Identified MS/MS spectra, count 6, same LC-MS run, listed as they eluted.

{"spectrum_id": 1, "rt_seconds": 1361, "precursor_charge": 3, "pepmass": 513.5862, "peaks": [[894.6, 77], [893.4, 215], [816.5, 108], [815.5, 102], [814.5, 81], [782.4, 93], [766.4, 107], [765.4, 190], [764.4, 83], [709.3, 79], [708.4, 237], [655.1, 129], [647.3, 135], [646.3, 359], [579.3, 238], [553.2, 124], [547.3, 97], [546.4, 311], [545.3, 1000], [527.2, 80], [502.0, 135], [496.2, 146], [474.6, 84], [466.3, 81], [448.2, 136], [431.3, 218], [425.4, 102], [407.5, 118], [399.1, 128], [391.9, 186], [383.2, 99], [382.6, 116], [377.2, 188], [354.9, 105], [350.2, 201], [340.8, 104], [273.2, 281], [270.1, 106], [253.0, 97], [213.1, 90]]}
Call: VIHN(deam)GGEGQTPATEK [90%]
Matched intensity: 57% | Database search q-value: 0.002
What each peak is: 213.1 b2, 273.2 y5²⁺, 350.2 b3, 354.9 b7²⁺, 377.2 y3, 383.2 b8²⁺, 448.2 y4 or b4-NH3, 527.2 y5-H2O, 545.3 y5, 579.3 b6, 646.3 y6, 647.3 y6 13C, 708.4 b7, 709.3 b7 13C, 765.4 b8, 766.4 b8 13C, 893.4 b9

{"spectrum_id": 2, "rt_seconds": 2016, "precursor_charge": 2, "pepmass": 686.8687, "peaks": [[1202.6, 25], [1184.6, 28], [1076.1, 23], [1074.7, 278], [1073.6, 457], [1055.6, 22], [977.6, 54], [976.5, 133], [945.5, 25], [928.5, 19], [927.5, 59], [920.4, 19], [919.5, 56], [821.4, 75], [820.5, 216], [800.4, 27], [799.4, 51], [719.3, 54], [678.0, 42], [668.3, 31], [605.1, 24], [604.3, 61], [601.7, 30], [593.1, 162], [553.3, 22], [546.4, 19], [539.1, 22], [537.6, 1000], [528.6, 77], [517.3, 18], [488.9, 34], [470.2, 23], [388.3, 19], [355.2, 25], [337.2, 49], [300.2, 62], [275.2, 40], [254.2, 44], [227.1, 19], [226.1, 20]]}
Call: GLEPGVTDSEIKK [99%]
Matched intensity: 85% | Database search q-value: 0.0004
What each peak is: 275.2 y2, 300.2 b3, 388.3 y3, 488.9 y9²⁺, 517.3 y4, 537.6 y10²⁺, 553.3 b6, 593.1 y11-H2O²⁺, 601.7 y11²⁺, 604.3 y5, 605.1 y5 13C, 678.0 precursor-H2O²⁺, 719.3 y6, 820.5 y7, 821.4 y7 13C, 919.5 y8, 920.4 y8 13C, 976.5 y9, 977.6 y9 13C, 1055.6 y10-H2O, 1073.6 y10, 1074.7 y10 13C, 1184.6 y11-H2O, 1202.6 y11

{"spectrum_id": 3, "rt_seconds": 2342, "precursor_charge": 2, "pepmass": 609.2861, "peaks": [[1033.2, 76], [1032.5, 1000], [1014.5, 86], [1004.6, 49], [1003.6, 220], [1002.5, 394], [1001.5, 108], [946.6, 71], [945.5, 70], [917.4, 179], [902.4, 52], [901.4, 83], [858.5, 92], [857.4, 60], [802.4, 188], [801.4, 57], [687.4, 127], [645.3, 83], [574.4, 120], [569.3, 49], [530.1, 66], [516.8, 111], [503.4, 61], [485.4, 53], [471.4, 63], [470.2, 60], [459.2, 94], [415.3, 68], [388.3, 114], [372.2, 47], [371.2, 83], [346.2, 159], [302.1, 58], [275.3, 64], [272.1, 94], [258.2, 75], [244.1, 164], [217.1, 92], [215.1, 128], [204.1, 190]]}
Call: SEELGQGEAIAN [99%]
Matched intensity: 24% | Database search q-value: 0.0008
What each peak is: 204.1 y2, 217.1 b2, 346.2 b3, 371.2 y4-NH3, 388.3 y4, 459.2 b4, 574.4 y6, 901.4 b9, 902.4 b9 13C, 1001.5 y10, 1014.5 b10

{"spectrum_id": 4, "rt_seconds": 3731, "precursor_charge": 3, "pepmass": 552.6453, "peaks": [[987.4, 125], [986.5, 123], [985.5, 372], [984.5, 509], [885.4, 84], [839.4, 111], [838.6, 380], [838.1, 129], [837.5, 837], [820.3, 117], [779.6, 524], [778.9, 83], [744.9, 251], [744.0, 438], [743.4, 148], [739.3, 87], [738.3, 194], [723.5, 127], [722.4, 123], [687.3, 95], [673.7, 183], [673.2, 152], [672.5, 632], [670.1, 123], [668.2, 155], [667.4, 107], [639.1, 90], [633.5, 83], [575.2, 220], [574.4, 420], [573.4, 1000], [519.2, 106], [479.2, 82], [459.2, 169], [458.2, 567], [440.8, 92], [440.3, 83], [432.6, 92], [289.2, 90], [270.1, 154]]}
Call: VALRPGAGDFVN(deam)GILR [90%]
Matched intensity: 53% | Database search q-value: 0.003
What each peak is: 440.3 b4, 458.2 y4, 459.2 y4 13C, 573.4 y5, 574.4 y5 13C, 672.5 y6, 687.3 y13²⁺, 722.4 b8, 743.4 y14²⁺, 778.9 y15²⁺, 837.5 b9, 984.5 b10, 985.5 b10 13C

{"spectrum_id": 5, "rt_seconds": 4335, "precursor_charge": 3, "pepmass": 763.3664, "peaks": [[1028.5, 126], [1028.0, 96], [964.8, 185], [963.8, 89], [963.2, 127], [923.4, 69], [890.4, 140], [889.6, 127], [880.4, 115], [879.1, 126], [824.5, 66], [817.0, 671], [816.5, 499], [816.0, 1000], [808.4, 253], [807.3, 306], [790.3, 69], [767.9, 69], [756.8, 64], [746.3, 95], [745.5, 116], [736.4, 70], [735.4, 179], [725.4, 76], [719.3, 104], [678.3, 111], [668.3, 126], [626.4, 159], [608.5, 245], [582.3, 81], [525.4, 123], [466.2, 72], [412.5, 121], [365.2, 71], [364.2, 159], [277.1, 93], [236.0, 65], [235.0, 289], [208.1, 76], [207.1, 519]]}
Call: SFEFFPPKTEDGVENLFER [99%]
Matched intensity: 43% | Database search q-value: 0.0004 | Species: Arabidopsis thaliana
What each peak is: 207.1 a2, 235.0 b2, 364.2 b3, 678.3 y5, 719.3 y12²⁺, 767.9 y13²⁺, 790.3 y6-NH3, 807.3 y6, 816.0 y14²⁺, 880.4 y15-H2O²⁺, 889.6 y15²⁺, 963.2 y16²⁺ or y8, 1028.0 y17²⁺

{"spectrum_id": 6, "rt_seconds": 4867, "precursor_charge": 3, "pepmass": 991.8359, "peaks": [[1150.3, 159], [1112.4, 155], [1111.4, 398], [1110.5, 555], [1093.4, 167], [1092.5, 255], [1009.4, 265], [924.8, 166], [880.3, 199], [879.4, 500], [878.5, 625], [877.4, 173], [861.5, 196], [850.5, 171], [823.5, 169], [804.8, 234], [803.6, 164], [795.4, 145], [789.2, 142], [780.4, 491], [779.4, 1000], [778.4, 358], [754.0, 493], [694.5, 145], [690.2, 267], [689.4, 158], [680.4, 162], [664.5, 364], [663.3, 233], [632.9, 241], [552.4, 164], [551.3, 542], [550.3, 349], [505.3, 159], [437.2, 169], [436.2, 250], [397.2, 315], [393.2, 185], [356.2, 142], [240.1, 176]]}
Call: TPGHPENFETPGIEVTTGPLGQGIANAVGL [90%]
Matched intensity: 27% | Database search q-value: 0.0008
What each peak is: 393.2 b4, 505.3 b9²⁺, 632.9 b12²⁺, 689.4 b13²⁺, 754.0 b14²⁺, 803.6 b15²⁺, 1009.4 b9, 1092.5 b10-H2O or y12-NH3, 1110.5 b10, 1111.4 b10 13C, 1150.3 b23-H2O²⁺

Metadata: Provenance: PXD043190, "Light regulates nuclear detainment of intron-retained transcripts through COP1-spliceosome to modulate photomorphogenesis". Sample from Arabidopsis thaliana. Sample details: genotype: DCS6 overexpression (YFP tag); treatment: immunoprecipitation bait DCS6 (YFP tag). Peptides were produced with trypsin as the protease. Fragmentation was carried out by HCD, with Orbitrap Fusion as the instrument. The fragment scans are low resolution (about ±0.5 m/z).